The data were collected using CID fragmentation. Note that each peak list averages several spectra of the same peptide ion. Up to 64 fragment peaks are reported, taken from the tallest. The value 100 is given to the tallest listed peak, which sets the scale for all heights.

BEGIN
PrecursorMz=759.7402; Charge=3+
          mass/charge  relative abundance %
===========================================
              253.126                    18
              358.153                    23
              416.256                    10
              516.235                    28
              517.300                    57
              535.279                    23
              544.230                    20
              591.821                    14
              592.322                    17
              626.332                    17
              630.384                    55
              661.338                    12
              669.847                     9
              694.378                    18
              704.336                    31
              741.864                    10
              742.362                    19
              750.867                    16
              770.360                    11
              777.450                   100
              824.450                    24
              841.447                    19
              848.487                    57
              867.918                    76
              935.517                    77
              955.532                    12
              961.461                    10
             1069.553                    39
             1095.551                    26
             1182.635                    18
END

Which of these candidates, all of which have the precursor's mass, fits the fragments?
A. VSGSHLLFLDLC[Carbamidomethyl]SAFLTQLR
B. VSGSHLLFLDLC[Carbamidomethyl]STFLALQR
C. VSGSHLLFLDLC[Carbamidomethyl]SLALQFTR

Pick A, VSGSHLLFLDLC[Carbamidomethyl]SAFLTQLR.

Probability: 0.99
Peak identities:
y3: 416.26
y4: 517.30
y5: 630.38
y6: 777.45
y7: 848.49
y8: 935.52
y9: 1095.55
b7: 694.38
b8: 841.45
b10: 1069.55
b10^2: 535.28
b11: 1182.64
b11^2: 591.82
b14^2: 750.87
b14-18^2: 741.86
b11^2 M+1: 592.32